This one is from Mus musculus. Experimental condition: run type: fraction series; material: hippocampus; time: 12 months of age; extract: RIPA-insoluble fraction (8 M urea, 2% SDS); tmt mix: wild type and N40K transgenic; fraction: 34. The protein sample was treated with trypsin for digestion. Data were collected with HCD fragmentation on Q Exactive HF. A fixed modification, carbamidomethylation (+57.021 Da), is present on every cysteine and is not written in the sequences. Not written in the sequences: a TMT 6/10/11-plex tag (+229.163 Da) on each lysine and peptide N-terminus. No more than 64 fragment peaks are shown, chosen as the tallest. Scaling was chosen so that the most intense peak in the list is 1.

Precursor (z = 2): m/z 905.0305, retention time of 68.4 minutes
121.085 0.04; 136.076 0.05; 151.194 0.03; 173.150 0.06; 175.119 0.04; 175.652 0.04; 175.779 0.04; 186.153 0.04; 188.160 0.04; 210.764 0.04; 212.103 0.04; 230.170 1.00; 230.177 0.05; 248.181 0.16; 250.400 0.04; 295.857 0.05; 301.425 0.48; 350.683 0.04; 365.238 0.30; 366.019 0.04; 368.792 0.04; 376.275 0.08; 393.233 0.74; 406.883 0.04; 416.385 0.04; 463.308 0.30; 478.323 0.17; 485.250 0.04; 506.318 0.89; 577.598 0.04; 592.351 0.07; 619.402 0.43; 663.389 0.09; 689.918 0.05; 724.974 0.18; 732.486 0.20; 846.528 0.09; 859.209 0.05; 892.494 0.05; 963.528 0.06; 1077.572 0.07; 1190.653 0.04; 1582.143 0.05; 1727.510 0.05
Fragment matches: y1 at 376.275 | y2 at 463.308 | y3 at 592.351 | y4 at 663.389 | y6 at 892.494 | y7 at 963.528 | y8 at 1077.572 | y9 at 1190.653 | b1 at 393.233 | b2 at 506.318 | b3 at 619.402 | b4 at 732.486 | b5 at 846.528 | a1 at 365.238 | a2 at 478.323 | Imm-Y at 136.076 | intact tag at 230.170
Top candidate: YLILNATQAESK, probability 0.99
Modifications: only the fixed ones | Elemental formula: C76[13C]8H139N17[15N]2O24 | Monoisotopic mass: 1808.0449 Da | Share of listed intensity explained: 72% | Bonds covered: 10 of 11 | Protein: 14-3-3 protein beta/alpha (Ywhab, Q9CQV8) | Protein positions: 106-117 | Organism: Mus musculus | Observed mass: 1808.046 Da | Stretches of unproven order: T7-Q8